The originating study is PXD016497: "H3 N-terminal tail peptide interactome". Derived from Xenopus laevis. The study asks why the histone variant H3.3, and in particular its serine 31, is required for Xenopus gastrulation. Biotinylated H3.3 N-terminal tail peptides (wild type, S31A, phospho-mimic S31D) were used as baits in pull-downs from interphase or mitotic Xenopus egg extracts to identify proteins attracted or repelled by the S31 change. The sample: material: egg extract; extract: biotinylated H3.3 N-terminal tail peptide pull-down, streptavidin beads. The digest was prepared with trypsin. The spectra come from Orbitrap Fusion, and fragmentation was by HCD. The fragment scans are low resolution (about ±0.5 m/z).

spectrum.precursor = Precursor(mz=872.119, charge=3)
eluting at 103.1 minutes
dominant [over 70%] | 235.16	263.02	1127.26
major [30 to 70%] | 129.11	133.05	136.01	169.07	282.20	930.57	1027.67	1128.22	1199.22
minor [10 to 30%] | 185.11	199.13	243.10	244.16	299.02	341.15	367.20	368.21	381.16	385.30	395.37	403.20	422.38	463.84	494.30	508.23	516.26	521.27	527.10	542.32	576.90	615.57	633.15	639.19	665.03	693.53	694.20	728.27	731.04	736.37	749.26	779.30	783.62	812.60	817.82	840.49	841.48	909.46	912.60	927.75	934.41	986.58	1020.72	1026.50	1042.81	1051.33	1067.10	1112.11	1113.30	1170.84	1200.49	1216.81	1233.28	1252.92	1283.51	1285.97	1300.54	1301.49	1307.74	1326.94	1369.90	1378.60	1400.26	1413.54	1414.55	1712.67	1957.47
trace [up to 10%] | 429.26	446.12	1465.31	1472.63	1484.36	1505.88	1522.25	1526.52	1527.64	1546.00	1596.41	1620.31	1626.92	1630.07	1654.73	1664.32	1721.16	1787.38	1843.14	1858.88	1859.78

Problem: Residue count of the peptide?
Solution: 23 residues.

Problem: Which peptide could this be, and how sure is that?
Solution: VYVPALIFGQLLTSSNYDDDQKK 0.99

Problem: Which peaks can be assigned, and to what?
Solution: y(1)-H2O+ = 129.11, immonium Y = 136.01, a(2)+ = 235.16, b(2)+ = 263.02, y(3)+ = 403.20, y(5)+ = 633.15, b(17)++ = 934.41, y(17)++ = 986.58, y(18)++ = 1042.81, y(20)++ = 1127.26, b(21)++ = 1170.84, y(10)+ = 1199.22, y(11)+ = 1300.54, y(12)+ = 1413.54, y(12)+ M+1 = 1414.55, y(13)+ = 1526.52, y(13)+ M+1 = 1527.64, y(14)+ = 1654.73, y(16)+ = 1858.88

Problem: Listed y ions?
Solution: y3, y5, y10, y11, y12, y13, y14, y16, y17, y18 and y20.

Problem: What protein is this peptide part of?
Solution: DNA topoisomerase 2 (top2a.L, Q6INT0), residues 133 to 155; the same sequence is also encoded elsewhere (other genes: 1).

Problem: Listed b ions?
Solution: b2, b17 and b21.